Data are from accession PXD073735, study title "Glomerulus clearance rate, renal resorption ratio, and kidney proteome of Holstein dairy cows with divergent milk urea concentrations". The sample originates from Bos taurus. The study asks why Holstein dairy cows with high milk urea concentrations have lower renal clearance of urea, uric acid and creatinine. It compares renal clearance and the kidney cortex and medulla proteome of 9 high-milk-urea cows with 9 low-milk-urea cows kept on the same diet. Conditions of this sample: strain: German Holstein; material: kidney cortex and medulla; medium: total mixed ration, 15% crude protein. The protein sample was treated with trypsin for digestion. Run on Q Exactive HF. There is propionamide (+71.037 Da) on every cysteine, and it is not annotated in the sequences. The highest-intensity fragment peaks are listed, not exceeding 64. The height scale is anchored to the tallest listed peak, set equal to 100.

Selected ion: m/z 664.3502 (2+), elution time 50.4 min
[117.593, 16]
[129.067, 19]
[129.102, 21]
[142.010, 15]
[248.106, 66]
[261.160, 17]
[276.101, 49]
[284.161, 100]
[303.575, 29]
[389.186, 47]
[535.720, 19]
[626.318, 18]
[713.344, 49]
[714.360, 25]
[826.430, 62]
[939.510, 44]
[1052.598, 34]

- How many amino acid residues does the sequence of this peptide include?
  The peptide is 11 residues long.

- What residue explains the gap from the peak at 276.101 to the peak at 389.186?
  Subtraction gives 113.085, which matches the residue mass of leucine or isoleucine (L/I) (113.084).

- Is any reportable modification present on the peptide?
  Modifications to report: none.

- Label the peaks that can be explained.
  y2 = 261.160, y5 = 626.318, y6 = 713.344, y7 = 826.430, y8 = 939.510, y9 = 1052.598, b2 = 276.101, b3 = 389.186, y1-H2O = 129.102, a2 = 248.106

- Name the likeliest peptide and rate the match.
  TCLLISYTTNK (almost certain)

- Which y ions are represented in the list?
  y2, y5, y6, y7, y8 and y9.

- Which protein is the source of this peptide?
  Cell division control protein 42 homolog (CDC42, Q2KJ93), residues 17 to 27.

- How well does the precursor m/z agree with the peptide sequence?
  The m/z should be 664.3499 in theory, so the error is +0.4 ppm.

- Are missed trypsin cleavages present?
  Count: 0.